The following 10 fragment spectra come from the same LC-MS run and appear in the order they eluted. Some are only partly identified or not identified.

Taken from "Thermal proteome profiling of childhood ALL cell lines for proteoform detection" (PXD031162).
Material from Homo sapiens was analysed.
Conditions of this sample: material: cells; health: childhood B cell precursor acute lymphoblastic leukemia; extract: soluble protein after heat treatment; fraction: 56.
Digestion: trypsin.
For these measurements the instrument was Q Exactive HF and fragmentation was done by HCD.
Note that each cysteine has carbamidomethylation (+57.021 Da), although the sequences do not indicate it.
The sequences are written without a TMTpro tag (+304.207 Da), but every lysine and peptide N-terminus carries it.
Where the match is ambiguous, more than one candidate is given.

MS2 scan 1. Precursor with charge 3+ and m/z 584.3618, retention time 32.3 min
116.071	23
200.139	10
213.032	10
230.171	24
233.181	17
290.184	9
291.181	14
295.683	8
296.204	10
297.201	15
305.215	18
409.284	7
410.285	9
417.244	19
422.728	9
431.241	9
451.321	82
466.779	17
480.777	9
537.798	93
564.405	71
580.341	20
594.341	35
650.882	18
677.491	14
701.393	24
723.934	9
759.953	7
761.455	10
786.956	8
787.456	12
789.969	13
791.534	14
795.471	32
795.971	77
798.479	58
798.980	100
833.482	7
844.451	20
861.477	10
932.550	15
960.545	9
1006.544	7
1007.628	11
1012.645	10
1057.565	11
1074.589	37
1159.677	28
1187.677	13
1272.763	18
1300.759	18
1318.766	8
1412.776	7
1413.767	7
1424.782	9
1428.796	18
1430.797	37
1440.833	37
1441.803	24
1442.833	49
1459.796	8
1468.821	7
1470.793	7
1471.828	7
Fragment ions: b2++ 295.68, cleaved tag 305.22, b4-NH3++ 422.73, b4++ 431.24, y1+ 451.32, b5++ 480.78, b6++ 537.80, y2+ 564.41, b7++ 594.34, b8++ 650.88, y3+ 677.49, b3-NH3+ 701.39, y4+ 791.53, a4+ 833.48, b4-NH3+ 844.45, b4+ 861.48, a5+ 932.55, b5+ 960.55, b6-NH3+ 1057.57, b6+ 1074.59, a7+ 1159.68, b7+ 1187.68, y8-H2O+ 1272.76, b8+ 1300.76
Suggested sequence: REQE(+14.02)VNILK
Reliability: fairly high
Runners-up: n/a

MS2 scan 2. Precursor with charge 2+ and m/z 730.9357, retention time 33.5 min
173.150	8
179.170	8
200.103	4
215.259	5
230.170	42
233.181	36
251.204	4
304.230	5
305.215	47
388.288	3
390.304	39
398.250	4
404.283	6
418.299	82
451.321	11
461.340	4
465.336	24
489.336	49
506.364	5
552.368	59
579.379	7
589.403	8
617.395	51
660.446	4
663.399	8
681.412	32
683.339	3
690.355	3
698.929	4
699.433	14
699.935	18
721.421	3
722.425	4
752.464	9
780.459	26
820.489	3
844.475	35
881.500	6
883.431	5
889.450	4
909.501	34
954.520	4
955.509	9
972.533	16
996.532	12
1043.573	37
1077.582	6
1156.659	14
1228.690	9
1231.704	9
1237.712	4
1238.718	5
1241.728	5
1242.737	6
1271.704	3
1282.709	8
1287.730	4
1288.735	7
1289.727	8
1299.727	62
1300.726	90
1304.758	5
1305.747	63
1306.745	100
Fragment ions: no ion series assigned
Suggested sequence: no confident match

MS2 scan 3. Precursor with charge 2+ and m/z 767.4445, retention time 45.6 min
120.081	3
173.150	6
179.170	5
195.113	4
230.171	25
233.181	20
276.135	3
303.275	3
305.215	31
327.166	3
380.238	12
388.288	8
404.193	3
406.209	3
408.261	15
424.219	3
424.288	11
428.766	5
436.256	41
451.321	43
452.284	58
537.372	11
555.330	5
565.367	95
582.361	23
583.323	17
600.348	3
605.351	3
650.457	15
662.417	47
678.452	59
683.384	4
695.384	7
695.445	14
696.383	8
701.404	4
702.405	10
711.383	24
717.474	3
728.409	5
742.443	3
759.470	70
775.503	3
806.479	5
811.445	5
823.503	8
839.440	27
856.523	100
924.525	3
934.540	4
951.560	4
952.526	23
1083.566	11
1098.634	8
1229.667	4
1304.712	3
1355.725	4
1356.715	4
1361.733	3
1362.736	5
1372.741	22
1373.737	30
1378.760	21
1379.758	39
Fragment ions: imm F 120.08, cleaved tag 305.22, int FQQ 404.19, a1+ 408.26, b1+ 436.26, y1+ 451.32, a2+ 555.33, y2+ 582.36, b2+ 583.32, a3+ 683.38, y3+ 695.45, b3+ 711.38, y4-NH3+ 806.48, a4+ 811.45, y4+ 823.50, b4+ 839.44, a5+ 924.53, y5-NH3+ 934.54, y5+ 951.56, b5+ 952.53, b6+ 1083.57, y6+ 1098.63
Suggested sequence: MFQQLMK
Reliability: high
Runners-up: n/a

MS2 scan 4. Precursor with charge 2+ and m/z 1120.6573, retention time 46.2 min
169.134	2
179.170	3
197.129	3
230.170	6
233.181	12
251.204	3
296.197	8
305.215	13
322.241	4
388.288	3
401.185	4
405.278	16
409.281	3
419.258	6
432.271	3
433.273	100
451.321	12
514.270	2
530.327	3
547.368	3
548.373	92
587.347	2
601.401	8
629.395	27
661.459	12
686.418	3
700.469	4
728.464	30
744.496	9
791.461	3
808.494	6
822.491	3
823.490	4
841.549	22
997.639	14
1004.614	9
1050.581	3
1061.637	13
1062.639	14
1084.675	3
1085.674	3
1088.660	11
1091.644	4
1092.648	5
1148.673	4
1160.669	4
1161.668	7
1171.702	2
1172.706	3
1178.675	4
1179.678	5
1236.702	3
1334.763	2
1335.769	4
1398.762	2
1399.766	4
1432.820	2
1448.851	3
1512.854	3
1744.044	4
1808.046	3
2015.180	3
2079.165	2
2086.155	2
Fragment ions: int PV-CO 169.13, int PV 197.13, int PVV 296.20, cleaved tag 305.22, int PGVM(+15.99) 401.19, a1+ 405.28, int PVVI 409.28, b1+ 433.27, y1+ 451.32, int PGVM(+15.99)L 514.27, b2+ 530.33, y2+ 548.37, a3+ 601.40, b3+ 629.40, y3+ 661.46, a4+ 700.47, b4+ 728.46, y4-CH4SO+ 744.50, y4-NH3+ 791.46, y4+ 808.49, b5+ 841.55, y7-CH4SO+ 997.64, b6+ 1004.61, y7+ 1061.64, y7+ iso1 1062.64, y8-CH4SO+ 1084.68, y8-CH4SO+ iso1 1085.67, b7+ 1091.64, b7+ iso1 1092.65, y8+ 1148.67, b8-H2O+ 1160.67, b8-H2O+ iso1 1161.67, y9-CH4SO+ 1171.70, y9-CH4SO+ iso1 1172.71, b8+ 1178.68, b8+ iso1 1179.68, y10-CH4SO+ 1334.76, y10-CH4SO+ iso1 1335.77, y10+ 1398.76, y10+ iso1 1399.77
Suggested sequence: QPVVIYSSPGVM(+15.99)LPK at M+1
Reliability: high
Runners-up: n/a

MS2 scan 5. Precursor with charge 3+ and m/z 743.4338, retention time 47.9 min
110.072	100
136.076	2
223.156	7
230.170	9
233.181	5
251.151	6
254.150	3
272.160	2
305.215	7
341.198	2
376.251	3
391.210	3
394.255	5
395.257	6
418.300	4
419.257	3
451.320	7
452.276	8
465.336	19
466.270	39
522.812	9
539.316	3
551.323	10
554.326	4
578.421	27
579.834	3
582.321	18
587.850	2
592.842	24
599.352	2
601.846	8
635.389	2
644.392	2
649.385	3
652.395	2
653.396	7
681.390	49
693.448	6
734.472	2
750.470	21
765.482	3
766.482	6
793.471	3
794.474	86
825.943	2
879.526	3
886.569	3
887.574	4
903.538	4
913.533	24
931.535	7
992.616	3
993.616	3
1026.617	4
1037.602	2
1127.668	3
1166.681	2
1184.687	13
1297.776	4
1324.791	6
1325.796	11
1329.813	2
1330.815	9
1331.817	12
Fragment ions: no ion series assigned
Suggested sequence: no reliable match

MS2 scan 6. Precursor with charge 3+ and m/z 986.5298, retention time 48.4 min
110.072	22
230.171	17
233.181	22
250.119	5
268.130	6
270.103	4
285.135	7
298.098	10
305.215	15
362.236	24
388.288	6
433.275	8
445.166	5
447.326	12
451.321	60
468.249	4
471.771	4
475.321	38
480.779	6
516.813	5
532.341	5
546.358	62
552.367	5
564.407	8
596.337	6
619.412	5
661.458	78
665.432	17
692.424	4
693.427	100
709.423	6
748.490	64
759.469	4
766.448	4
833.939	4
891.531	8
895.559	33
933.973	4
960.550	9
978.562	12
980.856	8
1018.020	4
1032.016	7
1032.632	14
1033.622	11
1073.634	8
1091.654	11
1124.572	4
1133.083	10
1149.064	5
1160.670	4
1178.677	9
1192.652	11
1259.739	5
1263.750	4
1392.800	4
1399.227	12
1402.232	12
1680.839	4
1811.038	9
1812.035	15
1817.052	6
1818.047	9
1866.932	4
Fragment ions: imm H 110.07, int CH-CO 270.10, int HF 285.14, int CH 298.10, cleaved tag 305.22, b1+ 362.24, int CHF 445.17, a2+ 447.33, y1+ 451.32, b2+ 475.32, y6++ 516.81, b3+ 546.36, y2+ 564.41, y3+ 661.46, a4+ 665.43, b4+ 693.43, y4+ 748.49, b6+ 891.53, y5+ 895.56, y13++ 933.97, b7-H2O+ 960.55, b7+ 978.56, precursor-NH3+++ 980.86, b16++ 1032.02, y6+ 1032.63, b8-H2O+ 1073.63, b8+ 1091.65, y17-NH3++ 1124.57, y17++ 1133.08, b18++ 1149.06, b9-H2O+ 1160.67, b9+ 1178.68, y7+ 1192.65, b10-H2O+ 1259.74, y11+ 1680.84, y13+ 1866.93
Suggested sequence: GIAFPTSISVNN(+0.98)CVCHFSPLK
Reliability: very low
Runners-up: GIAFPTSISVN(+0.98)NCVCHFSPLK, very low; GIAFPTSISVNNCVCHFSPLK at M+1, very low

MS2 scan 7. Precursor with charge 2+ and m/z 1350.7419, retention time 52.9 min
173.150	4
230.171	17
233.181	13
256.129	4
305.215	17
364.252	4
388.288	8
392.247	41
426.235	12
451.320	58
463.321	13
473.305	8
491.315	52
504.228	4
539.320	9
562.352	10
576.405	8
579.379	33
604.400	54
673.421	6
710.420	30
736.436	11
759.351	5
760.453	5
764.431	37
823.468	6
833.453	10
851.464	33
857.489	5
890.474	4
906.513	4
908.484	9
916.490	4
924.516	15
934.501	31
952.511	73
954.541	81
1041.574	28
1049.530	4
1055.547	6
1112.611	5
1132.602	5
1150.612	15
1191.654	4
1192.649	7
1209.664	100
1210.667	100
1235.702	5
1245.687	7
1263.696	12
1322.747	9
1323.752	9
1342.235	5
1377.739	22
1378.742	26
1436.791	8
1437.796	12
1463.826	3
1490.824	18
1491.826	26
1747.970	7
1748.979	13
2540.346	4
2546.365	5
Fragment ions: int PAS 256.13, cleaved tag 305.22, a1+ 364.25, b1+ 392.25, int PTIN 426.24, y1+ 451.32, a2+ 463.32, b2-H2O+ 473.31, b2+ 491.32, int PFMQ 504.23, int PTINI 539.32, y2-NH3+ 562.35, a3+ 576.41, y2+ 579.38, b3+ 604.40, y3+ 710.42, a4+ 736.44, b4+ 764.43, a5+ 823.47, b5-H2O+ 833.45, b5+ 851.46, y4+ 857.49, a6+ 924.52, b6-H2O+ 934.50, b6+ 952.51, y5+ 954.54, y6+ 1041.57, y7+ 1112.61, b8-H2O+ 1132.60, b8+ 1150.61, y8-H2O+ 1191.65, y8-H2O+ iso1 1192.65, y8+ 1209.66, y8+ iso1 1210.67, a9+ 1235.70, b9-H2O+ 1245.69, b9+ 1263.70, y9+ 1322.75, y9+ iso1 1323.75, b10+ 1377.74, b10+ iso1 1378.74, y10+ 1436.79, y10+ iso1 1437.80, b11+ 1490.82, b11+ iso1 1491.83, y13+ 1747.97, y13+ iso1 1748.98
Suggested sequence: SVLCSTPTINIPASPFMQK at M+1
Reliability: fairly high
Runners-up: n/a

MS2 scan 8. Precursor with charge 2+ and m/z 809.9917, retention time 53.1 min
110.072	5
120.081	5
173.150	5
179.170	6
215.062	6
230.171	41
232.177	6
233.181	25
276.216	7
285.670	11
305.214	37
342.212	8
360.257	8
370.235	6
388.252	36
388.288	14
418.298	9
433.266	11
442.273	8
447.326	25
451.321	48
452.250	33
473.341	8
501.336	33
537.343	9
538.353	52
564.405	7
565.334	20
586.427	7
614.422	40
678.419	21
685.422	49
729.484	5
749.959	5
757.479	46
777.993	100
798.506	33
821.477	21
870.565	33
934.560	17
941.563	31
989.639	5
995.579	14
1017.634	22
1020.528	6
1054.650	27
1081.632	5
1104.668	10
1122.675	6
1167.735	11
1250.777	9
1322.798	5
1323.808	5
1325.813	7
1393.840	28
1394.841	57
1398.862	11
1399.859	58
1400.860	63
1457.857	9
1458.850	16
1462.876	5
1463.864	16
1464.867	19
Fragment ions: imm F 120.08, cleaved tag 305.21, int ILE(+14.02) 370.24, y1+ 451.32, b1+ 452.25, b2-CH4SO+ 501.34, a2+ 537.34, y2+ 538.35, b2+ 565.33, b3-CH4SO+ 614.42, b3+ 678.42, y3+ 685.42, b4-CH4SO+ 757.48, precursor-CH4SO++ 777.99, y4+ 798.51, b4+ 821.48, b5-CH4SO+ 870.57, b5+ 934.56, y5+ 941.56, b6-CH4SO+ 1017.63, y6+ 1054.65, b6+ 1081.63, b7-CH4SO+ 1104.67, y7+ 1167.74
Suggested sequence: M(+15.99)ILE(+14.02)LFSK
Reliability: fairly high
Runners-up: n/a

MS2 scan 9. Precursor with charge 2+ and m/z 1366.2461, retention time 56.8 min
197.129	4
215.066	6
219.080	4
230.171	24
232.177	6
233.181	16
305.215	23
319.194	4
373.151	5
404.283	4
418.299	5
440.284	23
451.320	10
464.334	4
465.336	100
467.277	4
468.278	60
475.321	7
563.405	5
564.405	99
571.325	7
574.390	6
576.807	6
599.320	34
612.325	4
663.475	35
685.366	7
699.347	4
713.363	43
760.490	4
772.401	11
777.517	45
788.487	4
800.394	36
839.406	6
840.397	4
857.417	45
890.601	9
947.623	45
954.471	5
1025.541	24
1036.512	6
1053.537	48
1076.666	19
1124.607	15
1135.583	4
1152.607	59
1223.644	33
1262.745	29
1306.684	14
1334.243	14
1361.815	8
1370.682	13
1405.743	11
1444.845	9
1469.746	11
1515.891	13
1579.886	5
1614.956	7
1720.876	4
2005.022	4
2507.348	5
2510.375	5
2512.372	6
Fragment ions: no ion series assigned
Suggested sequence: unknown

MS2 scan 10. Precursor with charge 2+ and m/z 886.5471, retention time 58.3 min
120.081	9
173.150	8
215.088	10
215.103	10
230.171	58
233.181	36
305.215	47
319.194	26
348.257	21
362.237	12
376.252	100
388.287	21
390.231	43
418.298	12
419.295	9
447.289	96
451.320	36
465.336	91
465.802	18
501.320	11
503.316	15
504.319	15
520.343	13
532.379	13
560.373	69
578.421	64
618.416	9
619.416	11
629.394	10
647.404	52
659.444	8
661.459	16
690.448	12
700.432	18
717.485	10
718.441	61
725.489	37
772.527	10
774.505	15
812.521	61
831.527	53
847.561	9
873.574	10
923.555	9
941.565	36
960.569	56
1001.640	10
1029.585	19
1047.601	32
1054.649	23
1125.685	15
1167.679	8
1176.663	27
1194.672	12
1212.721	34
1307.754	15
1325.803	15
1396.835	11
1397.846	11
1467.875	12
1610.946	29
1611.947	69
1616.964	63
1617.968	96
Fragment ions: no ion series assigned
Suggested sequence: unassigned